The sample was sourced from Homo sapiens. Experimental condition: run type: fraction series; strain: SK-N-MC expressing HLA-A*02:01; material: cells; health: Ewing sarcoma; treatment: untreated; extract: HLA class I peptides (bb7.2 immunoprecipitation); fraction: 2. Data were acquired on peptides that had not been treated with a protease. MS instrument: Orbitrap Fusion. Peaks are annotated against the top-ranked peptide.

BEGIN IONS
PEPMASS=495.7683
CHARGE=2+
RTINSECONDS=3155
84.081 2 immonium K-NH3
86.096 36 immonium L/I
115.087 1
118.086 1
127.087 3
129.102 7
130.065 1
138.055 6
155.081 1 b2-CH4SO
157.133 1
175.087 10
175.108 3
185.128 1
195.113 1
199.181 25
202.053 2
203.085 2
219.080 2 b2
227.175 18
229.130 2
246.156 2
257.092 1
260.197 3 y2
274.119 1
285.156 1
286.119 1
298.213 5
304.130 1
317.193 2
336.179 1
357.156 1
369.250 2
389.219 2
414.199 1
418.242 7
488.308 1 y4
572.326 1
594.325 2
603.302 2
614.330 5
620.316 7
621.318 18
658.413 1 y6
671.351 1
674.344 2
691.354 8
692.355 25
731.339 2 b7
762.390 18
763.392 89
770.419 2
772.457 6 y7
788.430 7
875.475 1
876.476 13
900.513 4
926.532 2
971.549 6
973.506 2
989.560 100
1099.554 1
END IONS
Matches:
1. AM(+15.99)NGIEVKL - highly likely
Chemical formula: C42H75N11O14S
Theoretical neutral mass: 989.5216 Da
Intensity explained: 11%
Backbone bonds with an ion: 4 of 8
Protein: Breakpoint cluster region protein (BCR, P11274)
Residues: 1021-1029
Precursor neutral mass: 989.522 Da